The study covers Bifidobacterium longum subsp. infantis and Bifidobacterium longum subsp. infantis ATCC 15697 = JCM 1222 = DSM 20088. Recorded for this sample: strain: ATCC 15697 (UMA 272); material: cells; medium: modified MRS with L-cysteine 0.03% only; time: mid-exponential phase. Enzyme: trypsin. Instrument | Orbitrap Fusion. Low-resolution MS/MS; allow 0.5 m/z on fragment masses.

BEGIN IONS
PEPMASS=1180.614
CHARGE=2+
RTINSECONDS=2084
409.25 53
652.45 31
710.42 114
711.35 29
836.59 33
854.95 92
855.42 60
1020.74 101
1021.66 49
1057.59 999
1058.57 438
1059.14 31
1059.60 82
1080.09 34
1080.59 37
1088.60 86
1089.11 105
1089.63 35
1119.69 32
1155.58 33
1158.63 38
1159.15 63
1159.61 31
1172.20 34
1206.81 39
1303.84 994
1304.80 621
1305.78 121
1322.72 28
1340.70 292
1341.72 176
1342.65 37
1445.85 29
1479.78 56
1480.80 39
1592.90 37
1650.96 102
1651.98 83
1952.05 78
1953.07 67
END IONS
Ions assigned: 409.25 is y3+ +AYR; 710.42 is y6+ +TAE; 1057.59 is y9+ +AFE; 1340.70 is y12+ +PAD; 854.95 is y15++ +VIR; 1088.60 is y19++; 652.45 is b6+; 1020.74 is b9+ +VIR; 1303.84 is b12+ +PAD; 1650.96 is b15+ +AFE; 1952.05 is b18+ +TAE; 1155.58 is y10-NH3+; 1322.72 is y12-H2O+; 1479.78 is y13-NH3+; 1592.90 is y14-NH3+; 836.59 is a8+; 711.35 is y6+ 13C; 1021.66 is b9+ 13C; 1058.57 is y9+ 13C; 1304.80 is b12+ 13C; 1341.72 is y12+ 13C; 1480.80 is y13-NH3+ 13C; 1651.98 is b15+ 13C; 1953.07 is b18+ 13C
Suggested sequence: AIPQLEVIRPADAFETAEAYR
Match confidence: 0.90
Also possible: nothing close
Elemental formula: C106H166N28O33; Cleavages seen: 6 of 20; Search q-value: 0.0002; From protein: Transketolase (Blon_1096, B7GQV6); Species: Bifidobacterium longum; Precursor neutral mass: 2359.213 Da; Order not fixed by the main ion series: A1-I2, P3-E6, V7-R9, P10-D12, A13-E15, T16-E18, A19-R21